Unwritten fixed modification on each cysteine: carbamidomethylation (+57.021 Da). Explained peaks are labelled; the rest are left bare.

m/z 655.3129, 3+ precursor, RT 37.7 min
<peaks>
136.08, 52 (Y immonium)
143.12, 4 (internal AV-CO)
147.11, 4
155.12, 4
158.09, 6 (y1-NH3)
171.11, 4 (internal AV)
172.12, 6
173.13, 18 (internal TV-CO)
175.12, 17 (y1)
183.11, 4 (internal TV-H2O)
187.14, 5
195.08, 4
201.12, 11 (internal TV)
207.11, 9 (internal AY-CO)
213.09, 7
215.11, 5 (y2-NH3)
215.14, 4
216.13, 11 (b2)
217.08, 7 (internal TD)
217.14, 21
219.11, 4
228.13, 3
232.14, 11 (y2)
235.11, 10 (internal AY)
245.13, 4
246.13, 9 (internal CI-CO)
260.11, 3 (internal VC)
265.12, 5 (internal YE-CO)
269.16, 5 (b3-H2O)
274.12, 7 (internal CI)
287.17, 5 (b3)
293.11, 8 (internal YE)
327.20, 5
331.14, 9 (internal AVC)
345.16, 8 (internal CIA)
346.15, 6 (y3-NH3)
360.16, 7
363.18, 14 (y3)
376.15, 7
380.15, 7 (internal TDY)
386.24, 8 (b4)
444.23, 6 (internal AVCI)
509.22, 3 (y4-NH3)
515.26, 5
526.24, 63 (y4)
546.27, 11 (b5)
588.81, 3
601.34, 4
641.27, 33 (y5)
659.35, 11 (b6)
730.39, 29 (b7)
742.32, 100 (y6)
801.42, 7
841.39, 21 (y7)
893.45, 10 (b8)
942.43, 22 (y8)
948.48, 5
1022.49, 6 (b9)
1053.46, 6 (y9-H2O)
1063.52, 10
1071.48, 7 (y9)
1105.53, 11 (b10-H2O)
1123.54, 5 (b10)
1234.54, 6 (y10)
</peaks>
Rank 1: SKAVCIAYETVTDYMGR (near certain, 99%)
Modified residues: only the fixed ones
Matched intensity: 84%
Backbone bonds with an ion: 15 of 16
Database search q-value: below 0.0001
Protein match: Alanine dehydrogenase (aladh, B6ENN0)
Species: Aliivibrio salmonicida
Precursor neutral mass: 1962.917 Da
Order not shown by the fragments: S1-K2

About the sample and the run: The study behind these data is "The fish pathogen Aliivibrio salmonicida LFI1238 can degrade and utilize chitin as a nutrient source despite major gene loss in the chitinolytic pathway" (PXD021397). The sample was obtained from Aliivibrio salmonicida LFI1238. Experimental condition: strain: LFI1238; medium: minimal medium with 1% beta-chitin as sole carbon source; time: mid-exponential phase. Proteins were subjected to digestion with trypsin. Acquisition: HCD on Q Exactive.